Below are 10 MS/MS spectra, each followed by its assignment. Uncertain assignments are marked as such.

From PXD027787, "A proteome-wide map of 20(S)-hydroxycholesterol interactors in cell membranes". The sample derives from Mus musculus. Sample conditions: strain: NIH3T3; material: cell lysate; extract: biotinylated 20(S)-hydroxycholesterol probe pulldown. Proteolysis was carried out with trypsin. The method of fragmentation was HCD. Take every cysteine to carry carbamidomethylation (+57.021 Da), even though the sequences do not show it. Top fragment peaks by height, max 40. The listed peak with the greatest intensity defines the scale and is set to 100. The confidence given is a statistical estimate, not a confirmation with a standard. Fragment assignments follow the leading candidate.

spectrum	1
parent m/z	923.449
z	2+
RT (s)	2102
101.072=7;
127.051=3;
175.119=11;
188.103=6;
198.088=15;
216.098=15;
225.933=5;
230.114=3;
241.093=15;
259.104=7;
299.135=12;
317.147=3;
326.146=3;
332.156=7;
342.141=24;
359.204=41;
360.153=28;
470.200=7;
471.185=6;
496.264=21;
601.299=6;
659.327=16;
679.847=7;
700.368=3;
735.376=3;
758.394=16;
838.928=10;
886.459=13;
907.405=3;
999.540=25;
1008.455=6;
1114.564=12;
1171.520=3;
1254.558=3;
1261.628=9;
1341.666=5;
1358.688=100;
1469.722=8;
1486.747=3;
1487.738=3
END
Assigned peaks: 101.072 -> immonium Q | 175.119 -> y1 | 188.103 -> internal NT-CO | 198.088 -> internal NT-H2O | 216.098 -> internal NT | 230.114 -> internal TQ | 241.093 -> b2-H2O | 259.104 -> b2 | 332.156 -> a3 | 342.141 -> b3-H2O | 359.204 -> y3 | 360.153 -> b3 | 470.200 -> b4-H2O | 471.185 -> b4-NH3 | 496.264 -> y4 | 601.299 -> internal PFDLQ | 659.327 -> y5 | 679.847 -> y11++ | 700.368 -> internal PFDLQV | 758.394 -> y6 | 886.459 -> y7 | 999.540 -> y8 | 1114.564 -> y9 | 1261.628 -> y10 | 1341.666 -> y11-NH3 | 1358.688 -> y11 | 1469.722 -> y12-NH3 | 1486.747 -> y12 | 1487.738 -> y12 isotope
Assignment: [+43.0058]-TNTQPFDLQVYHPSR (prob. 0.90)
Chemical formula: C81H120N24O26
Source protein: Prolow-density lipoprotein receptor-related protein 1 (Lrp1, Q91ZX7)
Position in protein: 1519-1533
Organism: Mus musculus
Neutral mass: 1844.883 Da

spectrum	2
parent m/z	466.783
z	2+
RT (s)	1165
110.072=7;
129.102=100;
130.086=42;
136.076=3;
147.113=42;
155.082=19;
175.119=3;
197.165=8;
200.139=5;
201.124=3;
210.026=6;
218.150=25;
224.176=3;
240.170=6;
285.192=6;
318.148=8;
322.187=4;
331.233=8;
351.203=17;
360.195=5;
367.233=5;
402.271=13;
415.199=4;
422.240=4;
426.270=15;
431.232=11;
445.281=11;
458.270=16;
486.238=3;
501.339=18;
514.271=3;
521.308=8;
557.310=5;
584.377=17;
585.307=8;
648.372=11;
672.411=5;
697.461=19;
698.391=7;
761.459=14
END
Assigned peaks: 129.102 -> y1-H2O | 130.086 -> y1-NH3 | 147.113 -> y1 | 200.139 -> y2-H2O | 201.124 -> y2-NH3 | 218.150 -> y2 | 285.192 -> b2 | 318.148 -> internal M[+15.9949]VA | 331.233 -> y3 | 360.195 -> internal LM[+15.9949]V | 402.271 -> y4 | 415.199 -> b3-NH3 | 431.232 -> internal LM[+15.9949]VA | 458.270 -> precursor-NH3++ | 501.339 -> y5 | 514.271 -> b4-NH3 | 584.377 -> y6-CH4SO | 585.307 -> b5-NH3 | 648.372 -> y6 | 697.461 -> y7-CH4SO | 698.391 -> b6-NH3 | 761.459 -> y7
Assignment: [+43.0058]-KLM[+15.9949]VALAK (prob. 0.90)
Chemical formula: C41H77N11O11S
Source protein: Annexin A2 (Anxa2, P07356)
Position in protein: 169-176
Organism: Mus musculus
Neutral mass: 931.551 Da

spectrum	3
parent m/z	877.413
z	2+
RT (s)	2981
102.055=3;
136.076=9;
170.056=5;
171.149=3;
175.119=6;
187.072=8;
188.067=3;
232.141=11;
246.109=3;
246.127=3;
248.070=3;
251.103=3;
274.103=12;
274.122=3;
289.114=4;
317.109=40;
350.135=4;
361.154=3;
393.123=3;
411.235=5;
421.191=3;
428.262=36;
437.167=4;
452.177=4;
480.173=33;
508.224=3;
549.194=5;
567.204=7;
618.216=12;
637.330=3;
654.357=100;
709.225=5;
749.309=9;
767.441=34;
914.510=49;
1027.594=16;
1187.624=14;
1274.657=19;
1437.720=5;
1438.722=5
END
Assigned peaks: 102.055 -> immonium E | 136.076 -> immonium Y | 170.056 -> b2-H2O | 175.119 -> y1 | 187.072 -> internal GE | 188.067 -> b2 | 232.141 -> y2 | 246.127 -> internal CI-CO | 248.070 -> internal SC | 251.103 -> internal YS | 274.122 -> internal CI | 289.114 -> a3 | 317.109 -> b3 | 350.135 -> internal GEY | 361.154 -> internal SCI | 411.235 -> y4-NH3 | 421.191 -> internal CIF | 428.262 -> y4 | 437.167 -> internal GEYS | 452.177 -> a4 | 480.173 -> b4 | 508.224 -> internal SCIF | 549.194 -> b5-H2O | 567.204 -> b5 | 637.330 -> y6-NH3 | 654.357 -> y6 | 709.225 -> b6-H2O | 767.441 -> y7 | 914.510 -> y8 | 1027.594 -> y9 | 1187.624 -> y10 | 1274.657 -> y11 | 1437.720 -> y12 | 1438.722 -> y12 isotope
Assignment: [+43.0058]-SGEYSCIFLPEPVGR (prob. 0.90)
Chemical formula: C77H116N20O25S
Source protein: Basigin (Bsg, P18572)
Position in protein: 198-212
Organism: Mus musculus
Neutral mass: 1752.811 Da

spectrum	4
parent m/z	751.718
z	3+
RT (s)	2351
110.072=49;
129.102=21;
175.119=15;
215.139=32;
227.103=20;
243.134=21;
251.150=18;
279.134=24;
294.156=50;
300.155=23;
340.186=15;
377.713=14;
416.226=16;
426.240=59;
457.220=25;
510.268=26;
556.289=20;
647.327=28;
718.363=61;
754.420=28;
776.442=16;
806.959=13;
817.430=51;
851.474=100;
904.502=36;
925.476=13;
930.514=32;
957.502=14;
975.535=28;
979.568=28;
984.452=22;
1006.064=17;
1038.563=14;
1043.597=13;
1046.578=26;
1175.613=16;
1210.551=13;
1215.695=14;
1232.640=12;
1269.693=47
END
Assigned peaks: 110.072 -> immonium H | 129.102 -> a1 | 175.119 -> y1 | 215.139 -> internal EL-CO | 227.103 -> internal EP | 243.134 -> internal EL | 294.156 -> b2 | 340.186 -> internal PEL | 457.220 -> b3 | 510.268 -> y4 | 556.289 -> b4 | 647.327 -> y5 | 718.363 -> y6 | 817.430 -> y7 | 930.514 -> y8 | 984.452 -> b8 | 1043.597 -> y9 | 1210.551 -> b10 | 1269.693 -> y11
Assignment: [+43.0058]-IHYVGQNEPELLVAHAYTR (prob. 0.80)
Neutral mass: 2252.132 Da

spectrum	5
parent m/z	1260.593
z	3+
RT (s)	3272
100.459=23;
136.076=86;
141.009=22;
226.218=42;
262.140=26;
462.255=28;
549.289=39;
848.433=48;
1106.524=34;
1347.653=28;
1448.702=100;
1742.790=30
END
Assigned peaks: 136.076 -> immonium Y | 262.140 -> y2 | 462.255 -> y4 | 549.289 -> y5 | 848.433 -> y8 | 1106.524 -> y10 | 1347.653 -> y12 | 1448.702 -> y13 | 1742.790 -> b14
Assignment: VAYTEADYYHTELWM[+15.9949]EQALTQLEEGELSTVDK at M+1 (prob. 0.85)
Chemical formula: C167H248N38O60S
Source protein: Prolyl 4-hydroxylase subunit alpha-1 (P4ha1, Q60715)
Position in protein: 173-204
Organism: Mus musculus
Neutral mass: 3778.757 Da (M+1 peak)

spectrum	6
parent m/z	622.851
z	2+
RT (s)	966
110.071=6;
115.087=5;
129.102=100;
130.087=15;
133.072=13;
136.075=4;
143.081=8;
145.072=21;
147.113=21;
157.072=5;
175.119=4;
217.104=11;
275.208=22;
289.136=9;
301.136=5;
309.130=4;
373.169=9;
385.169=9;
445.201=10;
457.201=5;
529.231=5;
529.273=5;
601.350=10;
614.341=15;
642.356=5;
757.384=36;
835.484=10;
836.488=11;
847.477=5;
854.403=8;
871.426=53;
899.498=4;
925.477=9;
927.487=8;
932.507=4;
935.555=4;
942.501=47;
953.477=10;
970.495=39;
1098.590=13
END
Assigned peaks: 129.102 -> a1 | 130.087 -> y1-NH3 | 147.113 -> y1 | 275.208 -> y2 | 529.273 -> b4 | 614.341 -> precursor-NH3++ | 642.356 -> b5 | 757.384 -> b6 | 854.403 -> b7-NH3 | 871.426 -> b7 | 932.507 -> y8 | 942.501 -> a8 | 953.477 -> b8-NH3 | 970.495 -> b8 | 1098.590 -> b9
Assignment: [+43.0058]-LRSEIDNVKK (prob. 0.75)
Neutral mass: 1243.687 Da

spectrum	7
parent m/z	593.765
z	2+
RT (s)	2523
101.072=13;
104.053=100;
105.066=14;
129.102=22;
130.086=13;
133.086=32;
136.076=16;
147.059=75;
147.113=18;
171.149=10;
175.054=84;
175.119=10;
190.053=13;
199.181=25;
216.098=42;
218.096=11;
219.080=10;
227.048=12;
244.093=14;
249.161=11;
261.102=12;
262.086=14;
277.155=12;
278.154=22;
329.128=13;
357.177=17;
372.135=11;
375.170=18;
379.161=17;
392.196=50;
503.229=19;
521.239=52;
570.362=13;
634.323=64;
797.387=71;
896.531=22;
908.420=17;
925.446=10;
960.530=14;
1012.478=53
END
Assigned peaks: 101.072 -> immonium Q | 104.053 -> immonium M | 129.102 -> y1-H2O | 130.086 -> y1-NH3 | 136.076 -> immonium Y | 147.059 -> a1 | 147.113 -> y1 | 175.054 -> b1 | 216.098 -> internal SQ | 244.093 -> internal EN | 249.161 -> internal YL-CO | 262.086 -> b2 | 277.155 -> internal YL | 278.154 -> y2 | 357.177 -> internal LEN | 372.135 -> b3-H2O | 375.170 -> y3-NH3 | 379.161 -> internal SQY | 392.196 -> y3 | 503.229 -> y4-H2O | 521.239 -> y4 | 634.323 -> y5 | 797.387 -> y6 | 908.420 -> y7-NH3 | 925.446 -> y7 | 1012.478 -> y8
Assignment: [+43.0058]-MSQYLENMK (prob. 0.90)
Chemical formula: C49H79N13O17S2
Source protein: NADH-cytochrome b5 reductase 3 (Cyb5r3, Q9DCN2)
Position in protein: 127-135
Organism: Mus musculus
Neutral mass: 1185.515 Da

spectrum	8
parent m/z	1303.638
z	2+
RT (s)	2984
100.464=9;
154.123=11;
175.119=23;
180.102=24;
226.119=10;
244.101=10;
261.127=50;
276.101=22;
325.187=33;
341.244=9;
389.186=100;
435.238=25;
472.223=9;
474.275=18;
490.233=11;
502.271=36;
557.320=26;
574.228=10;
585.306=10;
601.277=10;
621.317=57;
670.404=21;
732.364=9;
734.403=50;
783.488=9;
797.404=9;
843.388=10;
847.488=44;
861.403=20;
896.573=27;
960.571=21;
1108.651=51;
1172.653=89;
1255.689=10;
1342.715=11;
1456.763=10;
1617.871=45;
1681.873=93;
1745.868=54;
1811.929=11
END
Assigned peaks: 175.119 -> y1 | 435.238 -> y3 | 557.320 -> y4-CH4SO | 621.317 -> y4 | 670.404 -> y5-CH4SO | 734.403 -> y5 | 783.488 -> y6-CH4SO | 847.488 -> y6 | 896.573 -> y7-CH4SO | 960.571 -> y7 | 1108.651 -> y9-CH4SO | 1172.653 -> y9
Assignment: LMQLTEEPQNSM[+31.9898]PDIIIWM[+15.9949]IR (prob. 0.20); LM[+15.9949]QLTEEPQNSMPDIIIW[+31.9898]MIR (prob. 0.05); LM[+15.9949]QLTEEPQNSM[+31.9898]PDIIIWMIR (prob. 0.05); LM[+15.9949]QLTEEPQNSMPDIIIWM[+31.9898]IR (prob. 0.05)
Neutral mass: 2605.261 Da

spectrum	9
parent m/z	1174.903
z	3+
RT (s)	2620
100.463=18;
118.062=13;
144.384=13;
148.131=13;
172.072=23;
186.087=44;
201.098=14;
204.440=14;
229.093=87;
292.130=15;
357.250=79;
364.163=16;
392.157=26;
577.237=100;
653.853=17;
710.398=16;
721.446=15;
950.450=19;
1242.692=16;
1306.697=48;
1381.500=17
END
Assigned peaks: 186.087 -> internal QG | 201.098 -> a2 | 229.093 -> b2 | 292.130 -> internal QY | 357.250 -> y3 | 364.163 -> a3 | 392.157 -> b3 | 577.237 -> b5 | 653.853 -> y11++ | 710.398 -> y12++ | 1242.692 -> y11-CH4SO | 1306.697 -> y11
Assignment: [+43.0058]-GQYQGLSQDPNSLSNLDQDLPNNM[+15.9949]IHQVPIK (prob. 0.40)
Neutral mass: 3521.687 Da

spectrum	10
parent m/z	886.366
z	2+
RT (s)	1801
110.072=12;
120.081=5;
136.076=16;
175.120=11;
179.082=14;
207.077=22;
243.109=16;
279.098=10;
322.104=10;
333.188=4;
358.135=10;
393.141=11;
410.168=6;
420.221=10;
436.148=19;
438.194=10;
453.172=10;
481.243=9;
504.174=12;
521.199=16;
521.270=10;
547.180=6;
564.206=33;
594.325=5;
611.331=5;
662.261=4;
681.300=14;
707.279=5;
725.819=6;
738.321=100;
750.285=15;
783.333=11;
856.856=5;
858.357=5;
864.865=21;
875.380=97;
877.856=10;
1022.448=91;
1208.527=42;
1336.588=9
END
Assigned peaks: 110.072 -> immonium H | 120.081 -> immonium F | 136.076 -> immonium Y | 175.120 -> y1 | 179.082 -> a1 | 207.077 -> b1 | 243.109 -> internal NQ | 322.104 -> b2 | 333.188 -> y3 | 358.135 -> internal DNQ | 420.221 -> y4 | 436.148 -> b3 | 438.194 -> y8++ | 521.270 -> y5 | 547.180 -> b4-NH3 | 564.206 -> b4 | 681.300 -> y6 | 725.819 -> y12++ | 738.321 -> y7 | 750.285 -> b5 | 783.333 -> y13++ | 858.357 -> y8-NH3 | 875.380 -> y8 | 877.856 -> precursor-NH3++ | 1022.448 -> y9 | 1208.527 -> y10 | 1336.588 -> y11
Assignment: [+43.0058]-YDNQWFHGCTSTGR (prob. 0.90)
Chemical formula: C75H102N24O25S
Source protein: C-type mannose receptor 2 (Mrc2, Q64449)
Position in protein: 192-205
Organism: Mus musculus
Neutral mass: 1770.717 Da